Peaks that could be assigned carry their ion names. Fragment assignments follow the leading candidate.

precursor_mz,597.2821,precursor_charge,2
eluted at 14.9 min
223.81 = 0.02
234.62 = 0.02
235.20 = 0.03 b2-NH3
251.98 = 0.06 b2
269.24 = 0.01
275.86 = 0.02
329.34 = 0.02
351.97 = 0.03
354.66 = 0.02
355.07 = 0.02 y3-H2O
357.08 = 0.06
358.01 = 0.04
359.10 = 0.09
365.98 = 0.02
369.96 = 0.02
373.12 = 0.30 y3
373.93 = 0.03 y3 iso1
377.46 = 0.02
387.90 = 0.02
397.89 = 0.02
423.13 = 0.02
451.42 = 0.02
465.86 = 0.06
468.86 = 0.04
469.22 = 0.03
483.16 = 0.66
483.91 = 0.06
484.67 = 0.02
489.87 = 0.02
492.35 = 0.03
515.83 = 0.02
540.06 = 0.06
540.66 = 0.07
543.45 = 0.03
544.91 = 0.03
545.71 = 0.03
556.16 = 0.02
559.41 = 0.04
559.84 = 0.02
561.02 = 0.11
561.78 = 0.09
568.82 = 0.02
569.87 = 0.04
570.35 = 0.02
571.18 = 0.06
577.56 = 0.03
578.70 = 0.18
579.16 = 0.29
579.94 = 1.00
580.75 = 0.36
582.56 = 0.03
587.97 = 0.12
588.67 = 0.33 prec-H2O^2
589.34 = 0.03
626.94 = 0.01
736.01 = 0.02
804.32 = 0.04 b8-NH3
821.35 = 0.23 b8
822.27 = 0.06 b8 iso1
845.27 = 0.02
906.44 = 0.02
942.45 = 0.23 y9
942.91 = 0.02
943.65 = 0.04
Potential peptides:
1. NHPDKGGDPEK 99%
Elemental formula: C49H76N16O19; Calculated monoisotopic mass: 1192.5473 Da; Backbone bonds with an ion: 2 of 10; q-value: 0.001; Observed mass: 1192.550 Da; Order not shown by the fragments: N1-H2, P3-D8, P9-K11

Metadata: The material is from Arabidopsis thaliana. Sample conditions: strain: Col-0; material: seedlings; time: 12 days growth; extract: Strep-Tactin affinity purification of TST-AGO1 complexes. The protease used was trypsin. Run on Orbitrap Fusion, fragmented with CID. Fragments were measured at unit resolution, so match them within 0.5 m/z.